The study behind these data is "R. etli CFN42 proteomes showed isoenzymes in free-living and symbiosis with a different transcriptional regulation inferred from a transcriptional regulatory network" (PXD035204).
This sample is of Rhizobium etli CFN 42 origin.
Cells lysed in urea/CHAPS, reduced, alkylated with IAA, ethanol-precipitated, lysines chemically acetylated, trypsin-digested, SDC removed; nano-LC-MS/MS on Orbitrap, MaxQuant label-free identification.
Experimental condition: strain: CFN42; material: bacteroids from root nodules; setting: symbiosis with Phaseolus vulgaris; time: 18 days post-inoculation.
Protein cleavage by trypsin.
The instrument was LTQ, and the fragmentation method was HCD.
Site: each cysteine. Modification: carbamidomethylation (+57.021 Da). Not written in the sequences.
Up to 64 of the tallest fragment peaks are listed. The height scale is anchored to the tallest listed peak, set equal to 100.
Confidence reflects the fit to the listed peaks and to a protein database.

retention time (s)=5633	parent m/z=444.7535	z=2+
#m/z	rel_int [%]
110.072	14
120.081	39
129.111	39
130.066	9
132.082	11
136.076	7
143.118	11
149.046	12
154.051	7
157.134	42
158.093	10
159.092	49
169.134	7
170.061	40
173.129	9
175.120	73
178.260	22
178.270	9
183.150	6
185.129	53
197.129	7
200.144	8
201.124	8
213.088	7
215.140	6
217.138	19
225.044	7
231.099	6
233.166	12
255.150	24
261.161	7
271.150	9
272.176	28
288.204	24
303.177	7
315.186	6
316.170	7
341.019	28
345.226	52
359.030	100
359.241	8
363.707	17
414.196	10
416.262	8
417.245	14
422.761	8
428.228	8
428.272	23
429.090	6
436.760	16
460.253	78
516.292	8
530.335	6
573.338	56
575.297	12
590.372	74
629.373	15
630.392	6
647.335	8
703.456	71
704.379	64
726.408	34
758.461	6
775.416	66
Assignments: 175.120 y1 +R | 288.204 y2 +L | 345.226 y3 +G | 460.253 y4 +N[Deamidated] | 573.338 y5 +I | 704.379 y6 +M | 775.416 y7 +A | 185.129 b2 +IA | 316.170 b3 +M | 158.093 y1-17 | 157.134 a2
Possible sequences:
1) IAMIN[Deamidated]GLR (confident)
Chemical formula: C38H69N11O11S | Intensity explained: 36% | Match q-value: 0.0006 | Protein's organism: Rhizobium etli | Neutral mass: 887.492 Da